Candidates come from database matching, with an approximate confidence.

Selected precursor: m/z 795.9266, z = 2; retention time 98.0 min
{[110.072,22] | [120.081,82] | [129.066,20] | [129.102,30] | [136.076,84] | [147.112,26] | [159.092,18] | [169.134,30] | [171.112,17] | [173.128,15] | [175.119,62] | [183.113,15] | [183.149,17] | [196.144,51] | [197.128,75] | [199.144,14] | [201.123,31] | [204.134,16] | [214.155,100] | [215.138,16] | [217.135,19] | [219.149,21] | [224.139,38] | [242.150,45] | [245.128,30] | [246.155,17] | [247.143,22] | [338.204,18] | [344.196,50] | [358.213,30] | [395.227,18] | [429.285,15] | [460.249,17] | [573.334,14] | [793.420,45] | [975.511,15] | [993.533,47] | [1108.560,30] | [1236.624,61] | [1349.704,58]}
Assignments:
y1: 175.119
y4: 460.249
y5: 573.334
y7: 793.420
y9: 993.533
y10: 1108.560
y12: 1236.624
y13: 1349.704
b2: 242.150
b2-H2O: 224.139
b3-NH3: 338.204
b4-NH3: 395.227
a2: 214.155
int GA: 129.066
int IG: 171.112
int SL-CO: 173.128
int SL-H2O: 183.113
int SL: 201.123
Imm-Y: 136.076
ID: QIIGADSLGYLGIDR (prob. 99%)
Mods: none; Precursor error: -1.7 ppm; Matched intensity: 54%; Backbone bonds with an ion: 8 of 14; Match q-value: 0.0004

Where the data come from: Sample conditions: organism: human gut metagenome; material: feces. Digestion was done with trypsin. MS/MS acquired on Q Exactive HF.